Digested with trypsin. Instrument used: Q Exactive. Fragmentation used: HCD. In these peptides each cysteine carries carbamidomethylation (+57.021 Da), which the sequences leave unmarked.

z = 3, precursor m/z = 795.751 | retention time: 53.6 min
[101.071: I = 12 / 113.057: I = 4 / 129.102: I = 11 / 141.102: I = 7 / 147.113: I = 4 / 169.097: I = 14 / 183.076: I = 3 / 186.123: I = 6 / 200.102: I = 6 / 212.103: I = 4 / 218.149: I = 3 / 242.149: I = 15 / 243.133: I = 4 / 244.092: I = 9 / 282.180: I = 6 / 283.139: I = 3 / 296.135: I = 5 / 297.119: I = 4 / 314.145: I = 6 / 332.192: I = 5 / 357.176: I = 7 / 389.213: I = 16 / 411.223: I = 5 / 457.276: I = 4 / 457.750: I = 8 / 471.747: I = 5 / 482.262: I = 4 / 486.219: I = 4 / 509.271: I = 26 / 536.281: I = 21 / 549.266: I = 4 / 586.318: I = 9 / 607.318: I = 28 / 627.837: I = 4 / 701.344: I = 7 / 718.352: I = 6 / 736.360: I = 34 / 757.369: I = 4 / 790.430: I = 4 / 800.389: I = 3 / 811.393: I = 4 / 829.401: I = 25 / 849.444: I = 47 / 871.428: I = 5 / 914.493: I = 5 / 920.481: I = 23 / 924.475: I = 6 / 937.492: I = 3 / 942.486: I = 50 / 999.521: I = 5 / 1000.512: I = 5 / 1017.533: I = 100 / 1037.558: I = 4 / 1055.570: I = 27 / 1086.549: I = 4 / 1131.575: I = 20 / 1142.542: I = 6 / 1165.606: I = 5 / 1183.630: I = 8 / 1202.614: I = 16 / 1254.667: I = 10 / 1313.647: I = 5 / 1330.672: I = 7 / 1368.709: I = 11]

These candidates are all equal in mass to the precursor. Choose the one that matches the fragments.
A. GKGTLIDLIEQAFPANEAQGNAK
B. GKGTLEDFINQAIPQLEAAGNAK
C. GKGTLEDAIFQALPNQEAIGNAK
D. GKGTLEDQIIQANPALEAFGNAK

The answer is D. The number of matched b and y ions is 6 for A, 8 for B, 9 for C and 26 for D.

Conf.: very strong
Assignments: 147.113 y1, 218.149 y2, 332.192 y3, 389.213 y4, 536.281 y5, 607.318 y6, 736.360 y7, 849.444 y8, 920.481 y9, 1017.533 y10, 509.271 y10(2+), 1131.575 y11, 1202.614 y12, 1330.672 y13, 186.123 b2, 457.276 b5, 586.318 b6, 701.344 b7, 829.401 b8, 942.486 b9, 471.747 b9(2+), 1055.570 b10, 1183.630 b11, 1254.667 b12, 627.837 b12(2+), 1368.709 b13, 129.102 y1-18, 718.352 y7-18, 999.521 y10-18, 1000.512 y10-17, 1313.647 y13-17, 169.097 b2-17, 811.393 b8-18, 924.475 b9-18, 1037.558 b10-18, 914.493 a9, 200.102 int QA, 212.103 int NP, 242.149 int QI, 243.133 int LE, 244.092 int DQ, 282.180 int PAL, 283.139 int ANP, 314.145 int QAN, 357.176 int DQI, 411.223 int PALE, 482.262 int PALEA, 486.219 int LEDQ, 101.071 Q immonium